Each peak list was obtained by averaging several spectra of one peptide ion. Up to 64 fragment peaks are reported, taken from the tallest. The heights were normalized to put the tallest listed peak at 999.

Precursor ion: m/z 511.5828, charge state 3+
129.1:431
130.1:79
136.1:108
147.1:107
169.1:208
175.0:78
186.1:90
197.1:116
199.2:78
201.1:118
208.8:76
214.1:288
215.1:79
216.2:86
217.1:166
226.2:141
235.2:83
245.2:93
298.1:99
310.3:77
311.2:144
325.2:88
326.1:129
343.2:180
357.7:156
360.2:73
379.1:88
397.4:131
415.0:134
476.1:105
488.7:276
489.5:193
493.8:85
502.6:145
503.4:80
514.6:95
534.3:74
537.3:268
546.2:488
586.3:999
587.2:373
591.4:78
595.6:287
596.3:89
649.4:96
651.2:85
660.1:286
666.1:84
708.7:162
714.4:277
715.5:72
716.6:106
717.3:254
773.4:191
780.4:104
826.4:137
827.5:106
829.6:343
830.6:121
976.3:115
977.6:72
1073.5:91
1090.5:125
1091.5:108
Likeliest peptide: VNEVN[Deamidated]FDKPENAR
Certainty: high, 98%
PTMs: deamidation on N5; Molecular formula: C65H101N19O24; Calculated monoisotopic mass: 1531.7267 Da; Bond coverage: 11 of 12; Source protein: Transcription termination factor Rho (rho, P0AG30); Protein positions: 116-128; Organism: Escherichia coli; Residues the ladder does not order: N11-A12
Annotated peaks:
- y1, 175.0
- y3, 360.2
- y4 2+, 245.2
- y5, 586.3
- y6, 714.4
- y6 2+, 357.7
- y7, 829.6
- y8 2+, 488.7
- y9 2+, 546.2
- y12 2+, 717.3
- b2, 214.1
- b3, 343.2
- y9-H2O, 1073.5
- y9-H2O 2+, 537.3
- b2-NH3, 197.1
- b3-H2O, 325.2
- b3-NH3, 326.1
- a2, 186.1
- y5 isotope, 587.2
- y6 isotope, 715.5
- y7 isotope, 830.6

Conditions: Taxonomy: Escherichia coli. Fragment ions were generated by HCD. Fragment tolerance: 0.5 m/z.